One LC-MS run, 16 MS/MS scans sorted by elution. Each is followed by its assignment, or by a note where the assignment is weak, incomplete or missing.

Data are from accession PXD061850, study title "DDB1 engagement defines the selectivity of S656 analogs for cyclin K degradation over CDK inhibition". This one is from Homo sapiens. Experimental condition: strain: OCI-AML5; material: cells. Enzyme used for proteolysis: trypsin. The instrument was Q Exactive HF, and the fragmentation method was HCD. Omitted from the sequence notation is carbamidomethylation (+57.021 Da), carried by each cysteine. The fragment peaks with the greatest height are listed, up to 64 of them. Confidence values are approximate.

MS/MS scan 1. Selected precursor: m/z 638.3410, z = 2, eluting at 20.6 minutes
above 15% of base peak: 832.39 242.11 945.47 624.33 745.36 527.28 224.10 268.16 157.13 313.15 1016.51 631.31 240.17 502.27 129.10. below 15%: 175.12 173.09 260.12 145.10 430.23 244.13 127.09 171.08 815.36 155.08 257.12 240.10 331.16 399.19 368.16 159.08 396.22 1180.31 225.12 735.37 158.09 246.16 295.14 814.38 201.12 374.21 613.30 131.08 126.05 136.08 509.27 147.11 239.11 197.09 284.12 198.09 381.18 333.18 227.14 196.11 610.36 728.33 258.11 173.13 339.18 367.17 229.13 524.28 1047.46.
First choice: [+26.0157]-IQQQQPPPGEK
Probability: 0.90
Monoisotopic mass: 1274.6619 Da; Precursor mass error: +4.3 ppm; Protein's organism: Homo sapiens
What each peak is:
| m/z | ion |
|---|---|
| 129.10 | y1-H2O |
| 147.11 | y1 |
| 240.17 | a2 |
| 268.16 | b2 |
| 333.18 | y3 |
| 396.22 | b3 |
| 430.23 | y4 |
| 509.27 | y5-H2O |
| 524.28 | b4 |
| 527.28 | y5 |
| 624.33 | y6 |
| 735.37 | y7-NH3 |

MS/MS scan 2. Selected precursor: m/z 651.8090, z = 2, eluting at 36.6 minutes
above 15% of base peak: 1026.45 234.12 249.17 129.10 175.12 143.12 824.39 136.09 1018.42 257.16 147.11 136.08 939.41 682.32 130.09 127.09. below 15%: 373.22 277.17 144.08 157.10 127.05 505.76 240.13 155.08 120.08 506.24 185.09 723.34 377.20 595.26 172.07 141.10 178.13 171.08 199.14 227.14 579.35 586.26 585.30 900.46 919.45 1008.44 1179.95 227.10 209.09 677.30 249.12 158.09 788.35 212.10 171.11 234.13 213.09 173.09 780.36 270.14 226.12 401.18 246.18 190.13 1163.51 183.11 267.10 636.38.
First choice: [+26.0157]-IHSDTFASGGER
Probability: 0.80
Other possibilities: anything else - 0.20
What each peak is:
| m/z | ion |
|---|---|
| 120.08 | imm. F |
| 158.09 | y1-NH3 |
| 175.12 | y1 |
| 249.17 | a2 |
| 277.17 | b2 |
| 401.18 | y4-NH3 |
| 723.34 | y7 |
| 780.36 | b7-H2O |
| 824.39 | y8 |
| 939.41 | y9 |
| 1008.44 | y10-H2O |
| 1026.45 | y10 |
| 1163.51 | y11 |

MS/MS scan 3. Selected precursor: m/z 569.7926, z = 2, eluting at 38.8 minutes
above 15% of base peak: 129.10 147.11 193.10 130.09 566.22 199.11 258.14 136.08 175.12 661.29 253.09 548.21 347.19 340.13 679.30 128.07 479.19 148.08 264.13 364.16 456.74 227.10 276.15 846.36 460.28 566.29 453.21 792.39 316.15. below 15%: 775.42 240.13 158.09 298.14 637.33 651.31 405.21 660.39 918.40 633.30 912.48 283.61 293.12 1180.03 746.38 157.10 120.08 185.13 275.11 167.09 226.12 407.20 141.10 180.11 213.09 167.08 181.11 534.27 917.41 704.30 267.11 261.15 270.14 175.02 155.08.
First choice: [+26.0157]-AEHDSILAEK
Probability: 0.90
Monoisotopic mass: 1137.5666 Da; Precursor mass error: +3.5 ppm; Protein's organism: Homo sapiens
What each peak is:
| m/z | ion |
|---|---|
| 129.10 | y1-H2O |
| 130.09 | y1-NH3 |
| 147.11 | y1 |
| 185.13 | LA internal |
| 199.11 | a2 |
| 227.10 | b2 |
| 253.09 | HD internal |
| 258.14 | y2-H2O |
| 267.11 | EH internal |
| 276.15 | y2 |
| 283.61 | b5^2 |
| 298.14 | DSI-H2O internal |
| 316.15 | DSI internal |
| 340.13 | HDS internal |
| 347.19 | y3 |
| 364.16 | b3 |
| 453.21 | HDSI internal |
| 456.74 | y8^2 |
| 460.28 | y4 |
| 479.19 | b4 |
| 548.21 | b5-H2O |
| 566.22 | b5 |
| 651.31 | a6 |
| 660.39 | y6 |
| 661.29 | b6-H2O |
| 679.30 | b6 |
| 775.42 | y7 |
| 792.39 | b7 |
| 912.48 | y8 |

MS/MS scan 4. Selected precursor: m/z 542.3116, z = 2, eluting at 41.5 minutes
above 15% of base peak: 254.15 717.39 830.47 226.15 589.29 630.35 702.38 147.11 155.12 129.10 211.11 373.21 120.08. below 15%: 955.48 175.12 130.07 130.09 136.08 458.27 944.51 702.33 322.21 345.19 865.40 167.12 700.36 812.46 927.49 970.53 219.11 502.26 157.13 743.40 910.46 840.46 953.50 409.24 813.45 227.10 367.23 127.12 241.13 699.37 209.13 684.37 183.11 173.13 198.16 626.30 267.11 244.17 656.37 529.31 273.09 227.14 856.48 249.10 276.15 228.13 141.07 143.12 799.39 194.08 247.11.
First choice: [+26.0157]-LNLSTRPEK
Probability: 0.85
Other possibilities: anything else - 0.15
Monoisotopic mass: 1082.6084 Da; Precursor mass error: +0.2 ppm; Protein's organism: Homo sapiens
What each peak is:
| m/z | ion |
|---|---|
| 129.10 | y1-H2O |
| 130.09 | y1-NH3 |
| 147.11 | y1 |
| 226.15 | a2 |
| 227.10 | PE internal |
| 228.13 | NL internal |
| 254.15 | b2 |
| 276.15 | y2 |
| 345.19 | STR internal |
| 367.23 | b3 |
| 373.21 | y3 |
| 458.27 | LSTR internal |
| 529.31 | y4 |
| 630.35 | y5 |
| 699.37 | y6-H2O |
| 700.36 | y6-NH3 |
| 717.39 | y6 |
| 812.46 | y7-H2O |
| 813.45 | y7-NH3 |
| 830.47 | y7 |
| 927.49 | y8-NH3 |
| 944.51 | y8 |

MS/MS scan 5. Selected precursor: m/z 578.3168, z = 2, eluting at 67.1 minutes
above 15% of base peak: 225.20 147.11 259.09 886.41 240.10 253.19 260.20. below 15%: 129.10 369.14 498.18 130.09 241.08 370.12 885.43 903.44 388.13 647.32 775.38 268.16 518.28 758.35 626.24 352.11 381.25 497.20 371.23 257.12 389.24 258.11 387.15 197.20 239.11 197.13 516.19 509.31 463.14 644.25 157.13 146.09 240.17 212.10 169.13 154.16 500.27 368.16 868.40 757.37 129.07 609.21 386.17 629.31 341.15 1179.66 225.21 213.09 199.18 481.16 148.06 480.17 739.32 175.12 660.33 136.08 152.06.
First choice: [+26.0157]-LLQQEEEIK
Probability: 0.85
Other possibilities: anything else - 0.15
Monoisotopic mass: 1154.6183 Da; Precursor mass error: +0.6 ppm; Protein's organism: Homo sapiens
What each peak is:
| m/z | ion |
|---|---|
| 129.10 | y1-H2O |
| 130.09 | y1-NH3 |
| 147.11 | y1 |
| 225.20 | a2 |
| 240.10 | QE-H2O internal |
| 241.08 | EE-H2O internal |
| 253.19 | b2 |
| 257.12 | QQ internal |
| 258.11 | QE internal |
| 259.09 | EE internal |
| 260.20 | y2 |
| 368.16 | QQE-H2O internal |
| 369.14 | QEE-H2O internal |
| 370.12 | EEE-H2O internal |
| 371.23 | y3-H2O |
| 381.25 | b3 |
| 386.17 | QQE internal |
| 387.15 | QEE internal |
| 388.13 | EEE internal |
| 389.24 | y3 |
| 500.27 | y4-H2O |
| 509.31 | b4 |
| 516.19 | QEEE internal |
| 518.28 | y4 |
| 629.31 | y5-H2O |
| 647.32 | y5 |
| 757.37 | y6-H2O |
| 758.35 | y6-NH3 |
| 775.38 | y6 |
| 885.43 | y7-H2O |
| 886.41 | y7-NH3 |
| 903.44 | y7 |

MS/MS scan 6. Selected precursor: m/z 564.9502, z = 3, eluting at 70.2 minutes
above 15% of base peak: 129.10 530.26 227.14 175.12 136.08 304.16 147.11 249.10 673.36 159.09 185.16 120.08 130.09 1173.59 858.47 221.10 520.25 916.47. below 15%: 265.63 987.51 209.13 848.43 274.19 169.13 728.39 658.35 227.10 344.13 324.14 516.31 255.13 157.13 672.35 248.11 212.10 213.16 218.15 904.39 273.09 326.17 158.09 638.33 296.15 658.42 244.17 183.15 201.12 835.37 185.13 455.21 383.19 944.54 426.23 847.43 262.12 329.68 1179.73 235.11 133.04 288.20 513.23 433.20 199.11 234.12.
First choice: [+26.0157]-DIQHWESLKPEER
Probability: 0.90
Monoisotopic mass: 1691.8267 Da; Precursor mass error: +1.2 ppm; Protein's organism: Homo sapiens
What each peak is:
| m/z | ion |
|---|---|
| 158.09 | y1-NH3 |
| 159.09 | imm. W |
| 175.12 | y1 |
| 227.14 | a2 |
| 255.13 | b2 |
| 265.63 | y4^2 |
| 304.16 | y2 |
| 329.68 | y5^2 |
| 383.19 | b3 |
| 433.20 | y3 |
| 513.23 | y4-NH3 |
| 520.25 | b4 |
| 530.26 | y4 |
| 658.35 | y5 |
| 835.37 | b6 |
| 858.47 | y7 |
| 904.39 | b7-H2O |
| 987.51 | y8 |
| 1173.59 | y9 |

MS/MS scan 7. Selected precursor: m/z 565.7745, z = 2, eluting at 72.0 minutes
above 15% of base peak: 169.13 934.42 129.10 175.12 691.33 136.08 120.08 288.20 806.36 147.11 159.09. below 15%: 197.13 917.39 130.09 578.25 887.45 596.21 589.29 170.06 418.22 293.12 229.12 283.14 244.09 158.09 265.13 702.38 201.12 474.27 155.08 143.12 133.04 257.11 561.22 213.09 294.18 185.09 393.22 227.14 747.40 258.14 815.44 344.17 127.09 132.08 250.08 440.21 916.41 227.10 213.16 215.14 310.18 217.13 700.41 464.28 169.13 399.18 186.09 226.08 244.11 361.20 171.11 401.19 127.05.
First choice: [+26.0157]-AVQDLCGWR
Probability: 0.80
Other possibilities: anything else - 0.20
What each peak is:
| m/z | ion |
|---|---|
| 133.04 | imm. C(cam) |
| 158.09 | y1-NH3 |
| 159.09 | imm. W |
| 169.13 | a2 |
| 175.12 | y1 |
| 197.13 | b2 |
| 201.12 | DL-CO internal |
| 229.12 | DL internal |
| 244.09 | QD internal |
| 244.11 | GW internal |
| 344.17 | y2-NH3 |
| 361.20 | y2 |
| 401.19 | y3-NH3 |
| 418.22 | y3 |
| 440.21 | b4 |
| 561.22 | y4-NH3 |
| 578.25 | y4 |
| 691.33 | y5 |
| 806.36 | y6 |
| 916.41 | y7-H2O |
| 917.39 | y7-NH3 |
| 934.42 | y7 |

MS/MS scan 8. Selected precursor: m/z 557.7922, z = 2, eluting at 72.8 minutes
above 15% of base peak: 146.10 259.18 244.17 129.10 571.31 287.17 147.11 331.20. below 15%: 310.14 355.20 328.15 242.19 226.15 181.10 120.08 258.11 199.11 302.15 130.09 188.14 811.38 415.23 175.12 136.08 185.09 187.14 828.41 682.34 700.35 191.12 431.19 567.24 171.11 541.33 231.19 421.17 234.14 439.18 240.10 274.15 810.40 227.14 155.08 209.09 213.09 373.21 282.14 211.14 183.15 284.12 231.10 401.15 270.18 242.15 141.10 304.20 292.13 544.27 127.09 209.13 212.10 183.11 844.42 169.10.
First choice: [+26.0157]-IFQEPTEPK
Probability: 0.90
Monoisotopic mass: 1113.5706 Da; Precursor mass error: -0.7 ppm; Protein's organism: Homo sapiens
What each peak is:
| m/z | ion |
|---|---|
| 120.08 | imm. F |
| 129.10 | y1-H2O |
| 130.09 | y1-NH3 |
| 147.11 | y1 |
| 171.11 | PT-CO internal |
| 181.10 | PT-H2O internal |
| 199.11 | PT internal |
| 213.09 | TE-H2O internal |
| 226.15 | y2-H2O |
| 227.14 | y2-NH3 |
| 231.10 | TE internal |
| 240.10 | QE-H2O internal |
| 244.17 | y2 |
| 258.11 | QE internal |
| 259.18 | a2 |
| 287.17 | b2 |
| 310.14 | EPT-H2O internal |
| 328.15 | EPT internal |
| 355.20 | y3-H2O |
| 373.21 | y3 |
| 415.23 | b3 |
| 544.27 | b4 |
| 571.31 | y5 |
| 682.34 | y6-H2O |
| 700.35 | y6 |
| 810.40 | y7-H2O |
| 811.38 | y7-NH3 |
| 828.41 | y7 |

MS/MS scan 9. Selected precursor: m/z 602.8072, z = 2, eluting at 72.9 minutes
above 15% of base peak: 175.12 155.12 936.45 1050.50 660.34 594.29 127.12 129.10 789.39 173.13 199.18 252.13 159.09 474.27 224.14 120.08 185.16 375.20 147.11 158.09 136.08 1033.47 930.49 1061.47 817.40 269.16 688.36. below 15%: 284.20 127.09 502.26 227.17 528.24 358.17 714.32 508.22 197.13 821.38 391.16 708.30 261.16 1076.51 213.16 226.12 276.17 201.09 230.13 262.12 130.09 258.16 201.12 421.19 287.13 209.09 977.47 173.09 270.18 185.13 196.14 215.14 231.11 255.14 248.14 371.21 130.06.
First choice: [+26.0157]-KNFEWVAER
Probability: 0.90
Monoisotopic mass: 1203.6037 Da; Precursor mass error: -3.2 ppm; Protein's organism: Homo sapiens
What each peak is:
| m/z | ion |
|---|---|
| 120.08 | imm. F |
| 127.12 | a1 |
| 155.12 | b1 |
| 158.09 | y1-NH3 |
| 159.09 | imm. W |
| 173.09 | AE-CO internal |
| 175.12 | y1 |
| 201.09 | AE internal |
| 252.13 | b2-NH3 |
| 262.12 | NF internal |
| 269.16 | b2 |
| 287.13 | y2-NH3 |
| 358.17 | y3-NH3 |
| 375.20 | y3 |
| 391.16 | NFE internal |
| 474.27 | y4 |
| 528.24 | b4-NH3 |
| 594.29 | precursor-NH3^2 |
| 660.34 | y5 |
| 714.32 | b5-NH3 |
| 789.39 | y6 |
| 936.45 | y7 |
| 1033.47 | y8-NH3 |
| 1050.50 | y8 |

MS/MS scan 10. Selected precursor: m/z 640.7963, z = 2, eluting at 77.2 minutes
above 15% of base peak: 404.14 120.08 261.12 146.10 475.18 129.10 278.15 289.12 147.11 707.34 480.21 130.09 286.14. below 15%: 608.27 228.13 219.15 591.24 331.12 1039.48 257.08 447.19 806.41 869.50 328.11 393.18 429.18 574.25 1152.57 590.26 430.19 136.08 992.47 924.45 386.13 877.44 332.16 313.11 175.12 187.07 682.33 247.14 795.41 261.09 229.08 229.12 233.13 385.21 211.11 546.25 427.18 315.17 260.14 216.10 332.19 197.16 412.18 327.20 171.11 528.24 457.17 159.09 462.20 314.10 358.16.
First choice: [+26.0157]-FDDAVVQSDMK
Probability: 0.90
Monoisotopic mass: 1279.5755 Da; Precursor mass error: +2.0 ppm; Protein's organism: Homo sapiens
What each peak is:
| m/z | ion |
|---|---|
| 120.08 | imm. F |
| 129.10 | y1-H2O |
| 130.09 | y1-NH3 |
| 146.10 | a1 |
| 147.11 | y1 |
| 171.11 | AV internal |
| 187.07 | DA internal |
| 216.10 | QS internal |
| 228.13 | VQ internal |
| 260.14 | y2-H2O |
| 261.12 | a2 |
| 278.15 | y2 |
| 286.14 | DAV internal |
| 289.12 | b2 |
| 313.11 | QSD-H2O internal |
| 315.17 | VQS internal |
| 327.20 | VVQ internal |
| 331.12 | QSD internal |
| 385.21 | DAVV internal |
| 386.13 | b3-H2O |
| 393.18 | y3 |
| 404.14 | b3 |
| 430.19 | VQSD internal |
| 447.19 | a4 |
| 457.17 | b4-H2O |
| 462.20 | y4-H2O |
| 475.18 | b4 |
| 480.21 | y4 |
| 546.25 | a5 |
| 574.25 | b5 |
| 590.26 | y5-H2O |
| 591.24 | y5-NH3 |
| 608.27 | y5 |
| 707.34 | y6 |
| 806.41 | y7 |
| 877.44 | y8 |
| 992.47 | y9 |

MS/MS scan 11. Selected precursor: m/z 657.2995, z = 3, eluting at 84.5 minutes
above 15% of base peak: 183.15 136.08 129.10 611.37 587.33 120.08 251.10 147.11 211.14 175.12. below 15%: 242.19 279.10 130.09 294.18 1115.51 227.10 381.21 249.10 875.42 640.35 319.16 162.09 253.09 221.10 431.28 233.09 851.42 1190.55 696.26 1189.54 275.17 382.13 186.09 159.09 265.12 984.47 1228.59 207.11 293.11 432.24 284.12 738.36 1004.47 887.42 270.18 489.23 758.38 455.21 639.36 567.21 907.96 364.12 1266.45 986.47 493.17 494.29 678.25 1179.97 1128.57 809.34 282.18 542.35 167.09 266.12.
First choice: [+26.0157]-ALYDYEGQEHDELSFK
Probability: 0.90
Monoisotopic mass: 1968.8741 Da; Precursor mass error: +1.3 ppm; Protein's organism: Homo sapiens
What each peak is:
| m/z | ion |
|---|---|
| 120.08 | imm. F |
| 129.10 | y1-H2O |
| 130.09 | y1-NH3 |
| 136.08 | imm. Y |
| 147.11 | y1 |
| 183.15 | a2 |
| 186.09 | GQ internal |
| 211.14 | b2 |
| 251.10 | YD-CO internal |
| 253.09 | HD internal |
| 265.12 | YE-CO internal |
| 279.10 | YD internal |
| 293.11 | YE internal |
| 294.18 | y2 |
| 364.12 | EHD-H2O internal |
| 381.21 | y3 |
| 382.13 | EHD internal |
| 489.23 | b4 |
| 494.29 | y4 |
| 738.36 | y6 |
| 875.42 | y7 |
| 1004.47 | y8 |
| 1189.54 | y10 |
| 1190.55 | y10 iso1 |

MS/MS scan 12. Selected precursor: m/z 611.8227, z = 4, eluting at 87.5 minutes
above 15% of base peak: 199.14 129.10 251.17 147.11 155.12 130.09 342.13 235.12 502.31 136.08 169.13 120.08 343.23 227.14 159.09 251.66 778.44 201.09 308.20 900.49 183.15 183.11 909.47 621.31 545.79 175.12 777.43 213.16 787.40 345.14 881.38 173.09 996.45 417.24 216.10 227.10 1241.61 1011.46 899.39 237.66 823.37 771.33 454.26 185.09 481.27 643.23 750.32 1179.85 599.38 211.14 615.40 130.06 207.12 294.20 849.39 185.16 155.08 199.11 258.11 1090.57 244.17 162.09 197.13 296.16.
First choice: [+26.0157]-IKPHLMSQELPEDWDKQPVK
Probability: 0.85
Other possibilities: anything else - 0.15
Monoisotopic mass: 2443.2570 Da; Precursor mass error: +1.9 ppm; Protein's organism: Homo sapiens
What each peak is:
| m/z | ion |
|---|---|
| 129.10 | y1-H2O |
| 130.09 | y1-NH3 |
| 147.11 | y1 |
| 159.09 | imm. W |
| 251.17 | b2-NH3 |
| 251.66 | b4^2 |
| 308.20 | b5^2 |
| 342.13 | PED internal |
| 343.23 | y3 |
| 345.14 | SQE internal |
| 417.24 | b7^2 |
| 454.26 | y4-NH3 |
| 481.27 | b8^2 |
| 502.31 | b4 |
| 545.79 | b9^2 |
| 599.38 | y5 |
| 615.40 | b5 |
| 621.31 | y10^2 |
| 643.23 | PEDWD internal |
| 771.33 | PEDWDK internal |
| 900.49 | y7 |
| 1090.57 | b9 |
| 1241.61 | y10 |

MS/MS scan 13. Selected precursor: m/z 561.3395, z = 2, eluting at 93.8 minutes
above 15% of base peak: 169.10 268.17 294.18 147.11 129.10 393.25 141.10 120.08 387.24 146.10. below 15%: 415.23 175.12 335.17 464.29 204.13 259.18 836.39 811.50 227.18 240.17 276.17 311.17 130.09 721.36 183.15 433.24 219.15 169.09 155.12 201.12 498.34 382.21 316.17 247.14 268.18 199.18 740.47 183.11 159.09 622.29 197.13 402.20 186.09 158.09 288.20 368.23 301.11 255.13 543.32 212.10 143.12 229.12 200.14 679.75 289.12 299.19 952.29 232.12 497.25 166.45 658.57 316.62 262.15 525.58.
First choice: [+26.0157]-VGQALELPLR
Probability: 0.40
Other possibilities: anything else - 0.60
What each peak is:
| m/z | ion |
|---|---|
| 155.12 | a2 |
| 158.09 | y1-NH3 |
| 175.12 | y1 |
| 183.11 | b2 |
| 288.20 | y2 |
| 311.17 | b3 |
| 368.23 | y3-NH3 |
| 382.21 | b4 |
| 498.34 | y4 |
| 740.47 | y6 |
| 811.50 | y7 |

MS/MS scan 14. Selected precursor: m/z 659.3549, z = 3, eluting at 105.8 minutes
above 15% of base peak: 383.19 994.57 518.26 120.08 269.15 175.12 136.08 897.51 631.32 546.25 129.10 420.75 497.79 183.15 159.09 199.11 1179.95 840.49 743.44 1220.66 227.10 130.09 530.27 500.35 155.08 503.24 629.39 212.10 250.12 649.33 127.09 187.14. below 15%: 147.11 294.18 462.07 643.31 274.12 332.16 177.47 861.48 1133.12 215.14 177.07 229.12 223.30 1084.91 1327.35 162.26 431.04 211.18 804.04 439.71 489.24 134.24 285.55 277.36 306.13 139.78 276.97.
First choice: [+26.0157]-LENYPIPEPGPNEVLLR
Probability: 0.90
Monoisotopic mass: 1975.0415 Da; Precursor mass error: +0.7 ppm; Protein's organism: Homo sapiens
What each peak is:
| m/z | ion |
|---|---|
| 127.09 | PG-CO internal |
| 136.08 | imm. Y |
| 155.08 | PG internal |
| 175.12 | y1 |
| 199.11 | PE-CO internal |
| 212.10 | PN internal |
| 227.10 | PE internal |
| 229.12 | EV internal |
| 269.15 | b2 |
| 383.19 | b3 |
| 420.75 | y7^2 |
| 497.79 | y9^2 |
| 500.35 | y4 |
| 518.26 | a4 |
| 546.25 | b4 |
| 629.39 | y5 |
| 643.31 | b5 |
| 743.44 | y6 |
| 840.49 | y7 |
| 897.51 | y8 |
| 994.57 | y9 |
| 1220.66 | y11 |

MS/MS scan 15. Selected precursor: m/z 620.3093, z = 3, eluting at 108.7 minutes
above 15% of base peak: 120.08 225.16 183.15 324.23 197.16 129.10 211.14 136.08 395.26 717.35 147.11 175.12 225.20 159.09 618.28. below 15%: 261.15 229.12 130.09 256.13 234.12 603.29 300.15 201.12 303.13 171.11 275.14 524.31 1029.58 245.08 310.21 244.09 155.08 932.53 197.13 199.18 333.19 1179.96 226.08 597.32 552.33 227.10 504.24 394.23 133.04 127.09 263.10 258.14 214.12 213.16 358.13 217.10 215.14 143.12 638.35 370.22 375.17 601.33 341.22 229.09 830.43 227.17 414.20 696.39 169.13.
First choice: [+26.0157]-VVVAENFDEIVNNENK
Probability: 0.90
Monoisotopic mass: 1857.9109 Da; Precursor mass error: -2.6 ppm; Protein's organism: Homo sapiens
What each peak is:
| m/z | ion |
|---|---|
| 120.08 | imm. F |
| 129.10 | y1-H2O |
| 130.09 | y1-NH3 |
| 143.12 | VA-CO internal |
| 147.11 | y1 |
| 171.11 | VA internal |
| 197.16 | a2 |
| 213.16 | IV internal |
| 214.12 | VN internal |
| 225.16 | b2 |
| 226.08 | EN-H2O internal |
| 229.09 | NN internal |
| 244.09 | EN internal |
| 245.08 | DE internal |
| 261.15 | y2 |
| 263.10 | FD internal |
| 300.15 | VAE internal |
| 324.23 | b3 |
| 358.13 | NNE internal |
| 395.26 | b4 |
| 414.20 | VAEN internal |
| 504.24 | y4 |
| 524.31 | b5 |
| 618.28 | y5 |
| 638.35 | b6 |
| 717.35 | y6 |
| 830.43 | y7 |

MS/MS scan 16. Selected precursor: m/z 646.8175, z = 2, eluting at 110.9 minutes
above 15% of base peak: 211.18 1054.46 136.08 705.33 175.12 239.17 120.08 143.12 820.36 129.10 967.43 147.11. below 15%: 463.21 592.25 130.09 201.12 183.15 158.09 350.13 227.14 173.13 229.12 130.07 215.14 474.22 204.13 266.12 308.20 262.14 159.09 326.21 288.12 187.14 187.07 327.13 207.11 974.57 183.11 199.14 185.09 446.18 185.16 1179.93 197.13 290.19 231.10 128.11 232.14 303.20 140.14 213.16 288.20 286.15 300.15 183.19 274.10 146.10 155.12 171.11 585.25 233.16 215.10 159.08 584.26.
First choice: [+26.0157]-VLSFDIECAGR
Probability: 0.85
Other possibilities: anything else - 0.15
Monoisotopic mass: 1291.6231 Da; Precursor mass error: -2.0 ppm; Protein's organism: Homo sapiens
What each peak is:
| m/z | ion |
|---|---|
| 120.08 | imm. F |
| 158.09 | y1-NH3 |
| 173.13 | LS-CO internal |
| 175.12 | y1 |
| 183.11 | LS-H2O internal |
| 201.12 | LS internal |
| 211.18 | a2 |
| 229.12 | DI internal |
| 232.14 | y2 |
| 239.17 | b2 |
| 286.15 | y3-NH3 |
| 288.12 | y5-NH3^2 |
| 308.20 | b3-H2O |
| 326.21 | b3 |
| 350.13 | SFD internal |
| 446.18 | y4-NH3 |
| 463.21 | y4 |
| 592.25 | y5 |
| 705.33 | y6 |
| 820.36 | y7 |
| 967.43 | y8 |
| 1054.46 | y9 |